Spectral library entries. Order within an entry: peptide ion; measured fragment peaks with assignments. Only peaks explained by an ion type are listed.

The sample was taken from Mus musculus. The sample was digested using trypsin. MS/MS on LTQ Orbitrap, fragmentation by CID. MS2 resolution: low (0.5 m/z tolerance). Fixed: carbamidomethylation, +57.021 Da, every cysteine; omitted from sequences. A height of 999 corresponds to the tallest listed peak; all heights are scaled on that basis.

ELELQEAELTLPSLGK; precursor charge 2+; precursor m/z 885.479
501.3 999 y5
614.5 513 y6
715.6 356 y7
724.3 65 b6-H2O
813.2 72 b7
828.6 221 y8
924.3 77 b8-H2O
942.4 125 b8
957.6 117 y9
958.8 33 y9 isotope
1028.5 154 y10
1037.4 34 b9-H2O
1055.3 223 b9
1138.5 146 b10-H2O
1156.4 486 b10
1251.4 908 b11-H2O
1269.5 384 b11
1270.5 48 b11 isotope
1285.7 75 y12
1398.9 45 y13
1453.6 33 b13
1548.7 70 b14-H2O
Estimated probability: 99%